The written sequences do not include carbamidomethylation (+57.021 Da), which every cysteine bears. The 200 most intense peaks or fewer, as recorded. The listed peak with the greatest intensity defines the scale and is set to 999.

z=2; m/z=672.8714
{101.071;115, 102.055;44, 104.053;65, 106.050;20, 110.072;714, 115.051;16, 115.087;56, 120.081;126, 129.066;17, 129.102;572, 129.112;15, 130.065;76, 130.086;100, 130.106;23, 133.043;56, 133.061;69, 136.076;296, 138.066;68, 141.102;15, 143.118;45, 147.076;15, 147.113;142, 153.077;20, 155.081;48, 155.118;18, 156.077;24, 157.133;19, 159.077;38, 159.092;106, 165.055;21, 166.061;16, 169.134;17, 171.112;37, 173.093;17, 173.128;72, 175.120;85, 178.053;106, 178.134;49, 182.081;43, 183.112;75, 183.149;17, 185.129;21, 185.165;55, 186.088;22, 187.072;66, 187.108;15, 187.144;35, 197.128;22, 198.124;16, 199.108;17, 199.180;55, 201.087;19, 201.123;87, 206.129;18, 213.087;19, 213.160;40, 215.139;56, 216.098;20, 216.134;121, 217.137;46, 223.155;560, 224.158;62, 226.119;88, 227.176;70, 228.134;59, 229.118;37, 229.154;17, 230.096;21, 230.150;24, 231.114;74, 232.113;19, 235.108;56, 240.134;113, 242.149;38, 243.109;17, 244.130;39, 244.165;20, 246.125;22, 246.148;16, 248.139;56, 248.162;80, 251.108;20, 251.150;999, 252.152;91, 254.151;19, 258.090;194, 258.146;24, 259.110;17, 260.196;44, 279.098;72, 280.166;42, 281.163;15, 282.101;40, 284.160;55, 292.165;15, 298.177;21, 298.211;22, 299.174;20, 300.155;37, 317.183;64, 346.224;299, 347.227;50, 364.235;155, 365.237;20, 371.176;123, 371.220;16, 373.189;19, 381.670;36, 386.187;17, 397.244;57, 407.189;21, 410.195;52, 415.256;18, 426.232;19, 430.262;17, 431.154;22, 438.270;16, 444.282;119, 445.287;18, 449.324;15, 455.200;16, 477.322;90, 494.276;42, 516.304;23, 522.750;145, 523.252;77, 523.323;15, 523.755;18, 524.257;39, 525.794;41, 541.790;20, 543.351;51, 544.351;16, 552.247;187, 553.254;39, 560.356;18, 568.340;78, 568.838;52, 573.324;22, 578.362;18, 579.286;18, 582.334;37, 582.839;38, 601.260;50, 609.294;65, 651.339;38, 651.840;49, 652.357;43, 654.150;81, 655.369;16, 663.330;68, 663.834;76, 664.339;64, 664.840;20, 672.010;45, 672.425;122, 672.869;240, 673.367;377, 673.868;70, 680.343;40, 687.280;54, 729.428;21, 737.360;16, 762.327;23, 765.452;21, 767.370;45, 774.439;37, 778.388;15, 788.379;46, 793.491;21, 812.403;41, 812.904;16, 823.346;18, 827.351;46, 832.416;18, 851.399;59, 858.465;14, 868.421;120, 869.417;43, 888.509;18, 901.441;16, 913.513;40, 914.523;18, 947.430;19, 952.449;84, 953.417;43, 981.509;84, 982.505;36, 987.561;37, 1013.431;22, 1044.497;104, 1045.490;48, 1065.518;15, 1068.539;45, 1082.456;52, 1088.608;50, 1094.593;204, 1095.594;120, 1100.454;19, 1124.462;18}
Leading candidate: HLLLTSKPCIY
Chance of being right: 99%
Formula: C62H101N15O16S; Precursor mass error: +0.8 ppm; Intensity explained: 48%; Bond coverage: 9 of 10; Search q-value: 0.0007; Organism: Nematostella vectensis; Order not shown by the fragments: H1-L2
Peaks accounted for:
182.081  y1
455.200  y3
552.247  y4
680.343  y5
767.370  y6
868.421  y7
981.509  y8
1094.593  y9
251.150  b2
364.235  b3
477.322  b4
578.362  b5
793.491  b7
397.244  b7++
525.794  b9++
582.334  b10++
851.399  y7-NH3
346.224  b3-H2O
560.356  b5-H2O
573.324  b10-H2O++
223.155  a2
449.324  a4
672.869  parent++
187.144  int(LT-CO)
197.128  int(LT-H2O)
198.124  int(SK-H2O)
199.180  int(LL-CO)
215.139  int(LT)
216.134  int(SK)
227.176  int(LL)
230.096  int(PC-CO)
258.090  int(PC)
299.174  int(TSK-H2O)
317.183  int(TSK)
371.176  int(PCI)
386.187  int(KPC)
415.256  int(LLTS)
110.072  Imm-H
133.043  Imm-C(cam)
136.076  Imm-Y
217.137  int(SK) 13C
224.158  a2 13C
252.152  b2 13C
347.227  b3-H2O 13C
365.237  b3 13C
553.254  y4 13C
582.839  b10++ 13C
673.367  parent++ 13C
673.868  parent++ 13C2
869.417  y7 13C
982.505  y8 13C
1095.594  y9 13C

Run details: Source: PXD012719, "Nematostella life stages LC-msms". Taxonomy: Nematostella vectensis. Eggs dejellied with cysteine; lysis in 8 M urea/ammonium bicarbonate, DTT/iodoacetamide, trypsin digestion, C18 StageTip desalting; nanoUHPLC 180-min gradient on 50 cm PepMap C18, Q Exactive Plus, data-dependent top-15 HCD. For digestion, trypsin was used. Peptides were fragmented with HCD.